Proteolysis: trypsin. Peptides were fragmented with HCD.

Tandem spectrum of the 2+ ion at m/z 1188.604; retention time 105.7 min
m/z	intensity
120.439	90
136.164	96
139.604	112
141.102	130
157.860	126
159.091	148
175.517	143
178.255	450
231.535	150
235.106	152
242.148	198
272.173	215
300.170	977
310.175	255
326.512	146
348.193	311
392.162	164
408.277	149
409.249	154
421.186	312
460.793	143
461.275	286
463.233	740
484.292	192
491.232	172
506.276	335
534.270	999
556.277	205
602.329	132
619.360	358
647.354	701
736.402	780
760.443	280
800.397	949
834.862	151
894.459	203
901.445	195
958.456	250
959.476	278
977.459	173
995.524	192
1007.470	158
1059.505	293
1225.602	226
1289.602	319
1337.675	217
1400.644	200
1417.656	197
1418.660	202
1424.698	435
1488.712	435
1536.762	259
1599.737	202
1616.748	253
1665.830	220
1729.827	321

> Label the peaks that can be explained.
159.091: immonium W; 235.106: internal YA; 242.148: internal LQ; 272.173: a(2); 300.170: b(2); 310.175: y(2); 348.193: internal YAI; 392.162: internal PFM[Oxidation]; 409.249: y(3); 421.186: internal WYA; 461.275: internal YAIL; 463.233: b(3); 491.232: internal PFM[Oxidation]V; 506.276: a(4); 534.270: b(4); 556.277: y(4); 619.360: a(5); 647.354: b(5); 736.402: y(6)-CH4SO; 760.443: b(6); 800.397: y(6); 901.445: y(7); 958.456: y(8); 1059.505: y(9); 1225.602: y(11)-CH4SO; 1289.602: y(11); 1400.644: y(12)-NH3; 1417.656: y(12); 1418.660: y(12) M+1; 1424.698: y(13)-CH4SO; 1488.712: y(13); 1599.737: y(14)-NH3; 1616.748: y(14); 1729.827: y(15)

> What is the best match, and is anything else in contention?
1. LWYAILQAQTETGTPFM[Oxidation]VYK (prob. 99%)

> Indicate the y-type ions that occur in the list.
y2, y3, y4, y6, y7, y8, y9, y11, y12, y13, y14 and y15.